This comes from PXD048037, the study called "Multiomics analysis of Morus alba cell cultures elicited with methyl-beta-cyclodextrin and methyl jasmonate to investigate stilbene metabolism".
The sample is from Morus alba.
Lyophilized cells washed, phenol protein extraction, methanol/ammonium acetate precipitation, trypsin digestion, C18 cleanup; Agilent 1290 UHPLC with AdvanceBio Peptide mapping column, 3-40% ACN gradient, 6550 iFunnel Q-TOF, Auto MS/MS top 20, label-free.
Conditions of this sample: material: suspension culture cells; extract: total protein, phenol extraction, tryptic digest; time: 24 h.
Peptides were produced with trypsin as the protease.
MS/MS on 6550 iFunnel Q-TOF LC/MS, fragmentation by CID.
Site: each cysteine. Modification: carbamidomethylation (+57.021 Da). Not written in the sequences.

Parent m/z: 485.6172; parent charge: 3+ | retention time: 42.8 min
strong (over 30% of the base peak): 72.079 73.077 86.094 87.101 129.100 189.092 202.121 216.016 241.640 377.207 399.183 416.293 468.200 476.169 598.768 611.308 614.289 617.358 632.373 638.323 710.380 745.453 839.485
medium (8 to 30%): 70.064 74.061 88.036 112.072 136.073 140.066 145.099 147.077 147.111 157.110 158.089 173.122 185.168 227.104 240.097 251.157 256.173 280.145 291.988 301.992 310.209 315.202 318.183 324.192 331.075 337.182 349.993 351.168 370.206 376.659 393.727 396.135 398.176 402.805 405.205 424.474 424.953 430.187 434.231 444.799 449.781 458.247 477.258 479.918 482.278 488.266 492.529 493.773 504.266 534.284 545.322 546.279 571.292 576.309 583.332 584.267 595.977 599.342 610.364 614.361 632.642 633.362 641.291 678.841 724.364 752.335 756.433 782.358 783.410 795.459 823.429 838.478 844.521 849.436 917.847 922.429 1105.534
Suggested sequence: RVPEEVLESIRK - 0.99
Calculated mass: 1453.8253 Da
Precursor mass error: +3.1 ppm
Matched intensity: 26%
Bonds covered: 7 of 11
Residues whose order the peaks leave open: R1-V2, P3-E4, E8-S9, I10-R11
Annotation:
ion	m/z
y1+	147.111
y1++	74.061
y3+	416.293
y5+	632.373
y6+	745.453
y7+	844.521
b2+	256.173
b4+	482.278
b4++	241.640
b5+	611.308
b6+	710.380
y1-H2O+	129.100
y5-H2O+	614.361
imm(P)	70.064
imm(V)	72.079
imm(L/I)	86.094